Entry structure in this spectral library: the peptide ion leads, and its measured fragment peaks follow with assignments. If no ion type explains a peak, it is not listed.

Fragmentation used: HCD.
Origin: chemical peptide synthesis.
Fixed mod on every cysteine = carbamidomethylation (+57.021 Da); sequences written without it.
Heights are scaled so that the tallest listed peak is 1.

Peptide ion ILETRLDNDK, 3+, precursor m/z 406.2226
(129.103 0.050) "y1-H2O"
(130.087 0.032) "y1-NH3"
(147.113 0.069) "y1"
(199.181 0.281) "a2"
(201.124 0.023) "int LD-CO"
(215.140 0.022) "int LE-CO"
(227.176 0.080) "b2"
(229.119 0.024) "int LD"
(243.134 0.019) "int LE"
(262.140 0.024) "y2"
(376.184 0.058) "y3"
(431.226 0.197) "y7 2+"
(486.742 0.128) "y8-H2O 2+"
(495.747 0.864) "y8 2+"
(543.285 0.025) "y9-H2O 2+"
(543.780 0.038) "y9-NH3 2+"
(552.289 1.000) "y9 2+"
Probability: 0.99

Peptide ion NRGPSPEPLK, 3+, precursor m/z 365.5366
(129.102 0.113) "y1-H2O"
(130.086 0.073) "y1-NH3"
(147.113 0.230) "y1"
(164.590 0.031) "b3 2+"
(179.129 0.052) "y3 2+"
(183.149 0.112) "int PL-CO"
(199.108 0.086) "int PE-CO"
(204.111 0.023) "b4-H2O 2+"
(204.603 0.027) "b4-NH3 2+"
(211.144 0.102) "int PL"
(213.117 0.057) "b4 2+"
(227.103 0.193) "int PE"
(247.627 0.067) "b5-H2O 2+"
(248.118 0.048) "b5-NH3 2+"
(254.125 0.061) "b2-NH3"
(256.633 0.149) "b5 2+"
(260.197 0.099) "y2"
(271.152 0.101) "b2"
(283.171 0.051) "y5-H2O 2+"
(292.176 0.619) "y5 2+"
(296.154 0.188) "b6-H2O 2+"
(300.178 0.030) "a3"
(305.159 0.106) "b6 2+"
(311.146 0.028) "b3-NH3"
(324.155 0.046) "int PEP"
(328.173 0.589) "b3"
(339.239 0.037) "y3-H2O"
(357.250 1.000) "y3"
(359.533 0.166) "precursor-H2O 3+"
(360.675 0.057) "b7-H2O 2+"
(369.680 0.034) "b7 2+"
(409.201 0.027) "b8-H2O 2+"
(437.240 0.050) "int PEPL"
(468.282 0.169) "y4-H2O"
(484.263 0.127) "a5"
(486.293 0.098) "y4"
(490.780 0.028) "y9 2+"
(494.247 0.199) "b5-H2O"
(495.235 0.041) "b5-NH3"
(512.258 0.602) "b5"
(583.346 0.528) "y5"
(670.378 0.062) "y6"
Probability: 0.99

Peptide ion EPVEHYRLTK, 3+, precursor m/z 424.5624
(110.072 0.030) "immonium H"
(129.103 0.062) "y1-H2O"
(130.087 0.037) "y1-NH3"
(147.113 0.041) "y1"
(201.124 0.017) "int VE-CO"
(209.092 0.151) "b2-H2O"
(229.119 0.022) "int VE"
(248.161 0.012) "y2"
(249.098 0.017) "int EH-H2O"
(259.177 0.017) "y4 2+"
(267.109 0.021) "int EH"
(340.708 0.087) "y5 2+"
(349.198 0.019) "y8 3+"
(381.549 0.092) "y9 3+"
(400.233 0.025) "y6-H2O 2+"
(400.727 0.028) "y6-NH3 2+"
(409.238 0.300) "y6 2+"
(418.560 1.000) "precursor-H2O 3+"
(447.217 0.051) "b7-H2O 2+"
(464.754 0.169) "y7-H2O 2+"
(473.759 0.233) "y7 2+"
(503.760 0.025) "b8-H2O 2+"
(514.290 0.018) "y8-H2O 2+"
(514.786 0.024) "y8-NH3 2+"
(517.349 0.010) "y4"
(523.294 0.178) "y8 2+"
(554.284 0.036) "b9-H2O 2+"
(563.290 0.076) "b9 2+"
(571.820 0.021) "y9 2+"
(574.262 0.017) "b5-H2O"
(680.410 0.035) "y5"
(817.471 0.011) "y6"
Probability: 0.99